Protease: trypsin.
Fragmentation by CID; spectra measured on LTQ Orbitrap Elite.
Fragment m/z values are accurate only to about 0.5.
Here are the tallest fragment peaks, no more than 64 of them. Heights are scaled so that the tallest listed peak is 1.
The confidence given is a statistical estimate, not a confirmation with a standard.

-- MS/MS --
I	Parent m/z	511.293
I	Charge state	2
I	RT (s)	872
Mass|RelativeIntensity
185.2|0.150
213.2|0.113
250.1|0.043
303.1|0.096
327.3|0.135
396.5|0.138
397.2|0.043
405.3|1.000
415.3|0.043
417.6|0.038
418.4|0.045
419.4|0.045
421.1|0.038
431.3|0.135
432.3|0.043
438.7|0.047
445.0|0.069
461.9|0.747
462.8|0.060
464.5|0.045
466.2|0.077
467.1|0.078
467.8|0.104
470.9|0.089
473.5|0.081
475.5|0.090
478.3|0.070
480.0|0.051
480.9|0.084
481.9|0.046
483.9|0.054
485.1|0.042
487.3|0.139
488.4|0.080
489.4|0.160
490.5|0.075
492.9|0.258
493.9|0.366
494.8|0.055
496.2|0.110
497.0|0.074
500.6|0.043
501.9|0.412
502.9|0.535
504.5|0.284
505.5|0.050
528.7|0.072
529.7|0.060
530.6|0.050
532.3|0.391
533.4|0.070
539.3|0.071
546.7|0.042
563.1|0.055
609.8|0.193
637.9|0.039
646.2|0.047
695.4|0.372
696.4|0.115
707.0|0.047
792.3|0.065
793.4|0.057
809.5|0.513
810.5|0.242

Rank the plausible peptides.
VLNYTKQR (confidence 99%)

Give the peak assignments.
405.3: y6++; 461.9: y7++; 809.5: y6; 501.9: precursor-H2O++; 532.3: y4; 695.4: y5; 810.5: y6 isotope; 185.2: a2; 327.3: b3; 431.3: y3; 696.4: y5 isotope; 213.2: b2; 303.1: y2; 533.4: y4 isotope; 432.3: y3 isotope